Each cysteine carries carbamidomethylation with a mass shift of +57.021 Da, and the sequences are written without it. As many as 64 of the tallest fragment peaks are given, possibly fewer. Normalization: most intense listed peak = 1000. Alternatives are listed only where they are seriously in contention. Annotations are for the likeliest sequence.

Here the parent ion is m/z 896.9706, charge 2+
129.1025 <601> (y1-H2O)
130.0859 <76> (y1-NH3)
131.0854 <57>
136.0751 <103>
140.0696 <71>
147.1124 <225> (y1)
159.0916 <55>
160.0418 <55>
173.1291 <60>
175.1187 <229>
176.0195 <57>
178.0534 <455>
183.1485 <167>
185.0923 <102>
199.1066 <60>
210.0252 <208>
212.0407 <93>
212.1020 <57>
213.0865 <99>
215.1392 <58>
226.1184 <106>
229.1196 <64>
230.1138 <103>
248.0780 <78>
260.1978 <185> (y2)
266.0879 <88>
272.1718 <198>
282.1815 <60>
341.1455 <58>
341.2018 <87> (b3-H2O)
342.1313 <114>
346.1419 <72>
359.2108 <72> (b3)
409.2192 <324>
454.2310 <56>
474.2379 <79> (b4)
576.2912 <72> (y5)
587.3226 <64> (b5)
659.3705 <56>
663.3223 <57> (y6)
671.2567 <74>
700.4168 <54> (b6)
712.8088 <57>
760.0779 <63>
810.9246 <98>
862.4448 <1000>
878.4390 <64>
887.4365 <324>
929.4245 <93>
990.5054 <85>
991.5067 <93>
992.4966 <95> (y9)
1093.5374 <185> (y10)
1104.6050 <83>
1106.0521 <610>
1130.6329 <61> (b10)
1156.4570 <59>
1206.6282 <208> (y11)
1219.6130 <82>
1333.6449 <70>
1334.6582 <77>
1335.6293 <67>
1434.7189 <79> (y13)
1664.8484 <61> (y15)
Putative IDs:
  KMVDILTETVSSNDLK (0.99)
Chemical formula: C76H133N19O28S
Precursor mass error: -1.2 ppm
Source protein: Small ribosomal subunit protein eS1 (rps3a, Q54ZW5)
Position in protein: 166-181
Precursor neutral mass: 1791.927 Da
Residues whose order the peaks leave open: M2-V3, E8-V10, S12-D14

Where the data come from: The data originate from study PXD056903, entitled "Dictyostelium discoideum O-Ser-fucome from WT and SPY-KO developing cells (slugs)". Derived from Dictyostelium discoideum. Anti-FOS antibody bead immunoprecipitation from CHAPS lysate, elution with methylfucoside in urea, reduction, alkylation, LysC/trypsin digestion, C18 cleanup; nanoLC 75 min gradient, Q Exactive Plus, stepped HCD, top 20. Recorded for this sample: strain: AX3; genotype: wild type; treatment: immunoprecipitation with anti-O-Ser-fucose antibody; extract: anti-FOS immunoprecipitate. Protease: trypsin. Instrument used: Q Exactive Plus. Fragmentation used: HCD.